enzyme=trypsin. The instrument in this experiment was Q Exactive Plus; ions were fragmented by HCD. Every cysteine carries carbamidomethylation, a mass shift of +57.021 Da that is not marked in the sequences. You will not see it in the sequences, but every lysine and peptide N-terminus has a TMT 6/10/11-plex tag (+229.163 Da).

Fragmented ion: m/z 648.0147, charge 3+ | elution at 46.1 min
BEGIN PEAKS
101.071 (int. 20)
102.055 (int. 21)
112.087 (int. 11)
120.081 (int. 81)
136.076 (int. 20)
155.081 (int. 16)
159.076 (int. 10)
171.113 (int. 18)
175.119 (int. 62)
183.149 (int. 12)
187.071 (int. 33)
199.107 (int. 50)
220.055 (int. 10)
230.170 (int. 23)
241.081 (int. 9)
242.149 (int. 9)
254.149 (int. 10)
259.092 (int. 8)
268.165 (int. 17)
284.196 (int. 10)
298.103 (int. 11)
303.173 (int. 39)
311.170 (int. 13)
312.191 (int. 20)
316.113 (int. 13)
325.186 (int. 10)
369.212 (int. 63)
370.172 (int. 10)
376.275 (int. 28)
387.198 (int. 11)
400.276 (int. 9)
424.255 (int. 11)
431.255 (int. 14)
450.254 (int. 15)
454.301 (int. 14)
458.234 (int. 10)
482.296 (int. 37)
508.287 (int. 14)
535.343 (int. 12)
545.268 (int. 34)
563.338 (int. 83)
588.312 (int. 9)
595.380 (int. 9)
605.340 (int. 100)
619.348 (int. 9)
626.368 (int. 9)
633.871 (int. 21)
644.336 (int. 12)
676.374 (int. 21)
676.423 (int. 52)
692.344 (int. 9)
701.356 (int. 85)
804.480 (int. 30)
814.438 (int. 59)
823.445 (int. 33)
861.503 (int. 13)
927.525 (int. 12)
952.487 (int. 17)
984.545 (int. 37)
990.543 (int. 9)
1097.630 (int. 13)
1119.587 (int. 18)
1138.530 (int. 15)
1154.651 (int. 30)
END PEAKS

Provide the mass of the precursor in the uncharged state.
M = (m/z − 1.00728) × 3 = 1941.022 Da.

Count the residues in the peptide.
It contains 15 residues.

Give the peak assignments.
* 101.071 = immonium Q
* 102.055 = immonium E
* 112.087 = immonium R-NH3
* 120.081 = immonium F
* 136.076 = immonium Y
* 155.081 = PG internal
* 159.076 = GE-CO internal
* 171.113 = GI internal
* 175.119 = y1
* 187.071 = GE internal
* 230.170 = intact tag
* 241.081 = EE-H2O internal
* 242.149 = IQ internal
* 259.092 = EE internal
* 268.165 = PGL internal
* 284.196 = GII internal
* 298.103 = GEE-H2O internal
* 303.173 = y5^2+
* 316.113 = GEE internal
* 450.254 = b2
* 508.287 = y4
* 535.343 = a3
* 563.338 = b3
* 588.312 = y5-NH3
* 605.340 = y5
* 676.374 = y6
* 676.423 = b4
* 804.480 = b5
* 823.445 = y7
* 861.503 = b6
* 952.487 = y8
* 990.543 = b7
* 1119.587 = b8

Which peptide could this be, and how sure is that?
YGIIQGEEFAPGLYR (prob. 0.99)

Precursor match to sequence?
Expected m/z 648.0139; deviation +1.2 ppm.

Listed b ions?
b2, b3, b4, b5, b6, b7 and b8.